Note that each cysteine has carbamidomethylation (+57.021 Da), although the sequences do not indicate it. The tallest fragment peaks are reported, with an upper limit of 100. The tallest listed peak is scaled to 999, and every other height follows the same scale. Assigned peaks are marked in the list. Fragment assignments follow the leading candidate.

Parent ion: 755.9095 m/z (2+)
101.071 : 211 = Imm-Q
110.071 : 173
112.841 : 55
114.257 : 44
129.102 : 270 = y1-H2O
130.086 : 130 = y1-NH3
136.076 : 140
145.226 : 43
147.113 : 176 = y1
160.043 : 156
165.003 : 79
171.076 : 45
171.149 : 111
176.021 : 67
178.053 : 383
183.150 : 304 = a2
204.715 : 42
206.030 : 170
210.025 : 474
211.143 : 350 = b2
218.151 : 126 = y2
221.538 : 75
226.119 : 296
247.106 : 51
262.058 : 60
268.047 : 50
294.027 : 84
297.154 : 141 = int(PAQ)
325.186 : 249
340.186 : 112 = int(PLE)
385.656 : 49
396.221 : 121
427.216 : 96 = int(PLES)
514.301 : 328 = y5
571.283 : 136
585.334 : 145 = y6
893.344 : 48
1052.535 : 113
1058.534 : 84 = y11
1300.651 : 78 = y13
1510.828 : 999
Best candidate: LPLESSEAVAPAQAK
Certainty: 90%
Molecular formula: C66H111N17O23
Calculated monoisotopic mass: 1509.8039 Da
Mass error: +0.4 ppm
Neutral mass: 1509.804 Da
Order taken from the database: L1-P2, L3-E4, S5-V9, P11-Q13

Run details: Peptides were produced with trypsin as the protease. Which instrument? Orbitrap Fusion. Fragments with a clear isotope pattern were recalculated as singly charged ions.